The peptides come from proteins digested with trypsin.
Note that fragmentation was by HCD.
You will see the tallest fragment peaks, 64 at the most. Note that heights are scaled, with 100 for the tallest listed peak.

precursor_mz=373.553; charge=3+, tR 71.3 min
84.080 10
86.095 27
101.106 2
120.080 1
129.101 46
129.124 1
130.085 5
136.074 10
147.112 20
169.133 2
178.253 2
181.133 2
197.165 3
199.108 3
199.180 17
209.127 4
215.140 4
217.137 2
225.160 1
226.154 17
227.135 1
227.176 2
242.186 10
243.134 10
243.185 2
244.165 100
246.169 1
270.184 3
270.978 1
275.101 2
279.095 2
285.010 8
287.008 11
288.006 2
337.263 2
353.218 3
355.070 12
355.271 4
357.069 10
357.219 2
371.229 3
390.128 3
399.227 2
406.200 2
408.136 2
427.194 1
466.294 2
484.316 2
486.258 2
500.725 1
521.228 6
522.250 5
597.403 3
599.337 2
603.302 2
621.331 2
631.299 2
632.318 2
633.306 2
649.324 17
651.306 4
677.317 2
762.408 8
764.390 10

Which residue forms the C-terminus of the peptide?
The residue is lysine (K).

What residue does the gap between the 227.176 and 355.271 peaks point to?
Gap 128.095: lysine (K), residue mass 128.095.

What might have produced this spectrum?
1. LLKLEYDPK (confidence 0.99)

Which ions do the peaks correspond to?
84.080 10 imm(K-17)
86.095 27 imm(L/I)
101.106 2 imm(K)
120.080 1 unassigned
129.101 46 y1-18
129.124 1 unassigned
130.085 5 y1-17
136.074 10 imm(Y)
147.112 20 y1
169.133 2 b3-18^2
178.253 2 unassigned
181.133 2 unassigned
197.165 3 unassigned
199.108 3 unassigned
199.180 17 a2
209.127 4 unassigned
215.140 4 internal LE-28
217.137 2 unassigned
225.160 1 unassigned
226.154 17 y2-18
227.135 1 y2-17
227.176 2 b2
242.186 10 internal LK
243.134 10 internal LE
243.185 2 unassigned
244.165 100 y2
246.169 1 unassigned
270.184 3 unassigned
270.978 1 unassigned
275.101 2 unassigned
279.095 2 unassigned
285.010 8 unassigned
287.008 11 unassigned
288.006 2 unassigned
337.263 2 b3-18
353.218 3 internal KLE-18
355.070 12 unassigned
355.271 4 b3
357.069 10 unassigned
357.219 2 unassigned
371.229 3 internal KLE
390.128 3 unassigned
399.227 2 unassigned
406.200 2 internal LEY
408.136 2 unassigned
427.194 1 unassigned
466.294 2 unassigned
484.316 2 internal LKLE
486.258 2 unassigned
500.725 1 unassigned
521.228 6 internal LEYD
522.250 5 y4
597.403 3 b5
599.337 2 unassigned
603.302 2 unassigned
621.331 2 unassigned
631.299 2 unassigned
632.318 2 unassigned
633.306 2 unassigned
649.324 17 unassigned
651.306 4 y5
677.317 2 unassigned
762.408 8 unassigned
764.390 10 y6

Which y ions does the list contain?
y1, y2, y4, y5 and y6.